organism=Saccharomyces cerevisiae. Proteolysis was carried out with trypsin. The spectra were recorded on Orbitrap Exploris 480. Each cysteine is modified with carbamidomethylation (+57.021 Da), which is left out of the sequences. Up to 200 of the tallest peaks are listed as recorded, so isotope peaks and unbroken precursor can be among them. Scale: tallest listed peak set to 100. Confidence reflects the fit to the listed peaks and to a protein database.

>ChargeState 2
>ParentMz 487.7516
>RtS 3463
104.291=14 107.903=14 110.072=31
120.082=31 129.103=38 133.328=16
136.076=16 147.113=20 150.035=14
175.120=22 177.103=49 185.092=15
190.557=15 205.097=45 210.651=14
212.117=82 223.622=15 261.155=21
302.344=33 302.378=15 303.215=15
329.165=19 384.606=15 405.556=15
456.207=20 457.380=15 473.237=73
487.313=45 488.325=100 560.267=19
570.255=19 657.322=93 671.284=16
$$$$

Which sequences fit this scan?
GFIPSPDNK - near certain

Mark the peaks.
m/z 147.113: y1
m/z 261.155: y2
m/z 473.237: y4
m/z 560.267: y5
m/z 657.322: y6
m/z 329.165: y6++
m/z 205.097: b2
m/z 129.103: y1-H2O
m/z 456.207: y4-NH3
m/z 177.103: a2
m/z 185.092: internal-PS
m/z 120.082: Imm-F

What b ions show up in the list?
b2.

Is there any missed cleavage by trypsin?
No missed cleavages.

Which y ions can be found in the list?
y1, y2, y4, y5 and y6.

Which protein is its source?
Mitochondrial aspartate-glutamate transporter AGC1 (AGC1, Q12482), residues 812 to 820.